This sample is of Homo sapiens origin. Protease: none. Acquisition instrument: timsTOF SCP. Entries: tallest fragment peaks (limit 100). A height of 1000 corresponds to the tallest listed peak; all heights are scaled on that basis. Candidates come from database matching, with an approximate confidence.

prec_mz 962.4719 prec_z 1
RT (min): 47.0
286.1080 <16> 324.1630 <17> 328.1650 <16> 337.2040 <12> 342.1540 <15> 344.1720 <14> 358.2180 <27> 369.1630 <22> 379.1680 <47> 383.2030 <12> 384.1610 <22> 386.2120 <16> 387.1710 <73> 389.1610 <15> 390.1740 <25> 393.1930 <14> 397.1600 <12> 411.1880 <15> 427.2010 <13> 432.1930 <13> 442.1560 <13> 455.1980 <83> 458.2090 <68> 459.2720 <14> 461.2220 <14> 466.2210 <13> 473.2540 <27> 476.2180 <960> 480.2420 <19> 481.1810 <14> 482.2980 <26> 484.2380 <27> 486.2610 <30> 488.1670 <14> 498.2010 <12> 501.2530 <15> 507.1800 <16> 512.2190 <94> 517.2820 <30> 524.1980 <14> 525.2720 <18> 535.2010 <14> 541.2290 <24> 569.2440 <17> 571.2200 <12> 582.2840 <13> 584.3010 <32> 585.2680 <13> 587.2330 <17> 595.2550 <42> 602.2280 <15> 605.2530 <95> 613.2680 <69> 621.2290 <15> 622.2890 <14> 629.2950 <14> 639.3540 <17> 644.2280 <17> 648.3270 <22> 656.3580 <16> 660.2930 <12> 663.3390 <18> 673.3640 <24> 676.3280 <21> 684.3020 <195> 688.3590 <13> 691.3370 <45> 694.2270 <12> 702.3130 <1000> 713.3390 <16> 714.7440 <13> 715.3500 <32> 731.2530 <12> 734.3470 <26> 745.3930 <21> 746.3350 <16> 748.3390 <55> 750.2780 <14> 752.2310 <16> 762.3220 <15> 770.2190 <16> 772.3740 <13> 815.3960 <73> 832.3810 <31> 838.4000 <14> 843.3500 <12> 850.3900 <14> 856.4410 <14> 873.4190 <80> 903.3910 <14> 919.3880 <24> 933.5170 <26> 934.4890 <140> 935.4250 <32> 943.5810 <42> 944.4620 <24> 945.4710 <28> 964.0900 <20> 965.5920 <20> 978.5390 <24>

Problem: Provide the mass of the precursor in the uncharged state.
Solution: By the relation M = (m/z − 1.00728) × 1, M is 961.465 Da.

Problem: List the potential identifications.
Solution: FLPEPMGTA, probability 99%

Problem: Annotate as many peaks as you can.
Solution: {"379.17": "y4", "476.22": "y5", "605.25": "y6", "702.31": "y7", "815.40": "y8", "358.22": "b3", "584.30": "b5", "715.35": "b6", "772.37": "b7", "873.42": "b8", "458.21": "y5-H2O", "684.30": "y7-H2O", "944.46": "parent-H2O", "387.17": "internal PMGT", "455.20": "internal PEPM", "512.22": "internal PEPMG", "613.27": "internal PEPMGT", "945.47": "parent-H2O isotope"}

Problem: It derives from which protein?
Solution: Basigin (BSG, P35613), residues 205 to 213.

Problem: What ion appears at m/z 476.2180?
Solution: The peak at m/z 476.2180 comes from y5, that is, the last 5 residues (PMGTA), charge 1+.

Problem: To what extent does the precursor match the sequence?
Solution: Against the calculated m/z of 962.4652, the error is +7.0 ppm.

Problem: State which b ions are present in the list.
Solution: b3, b5, b6, b7 and b8.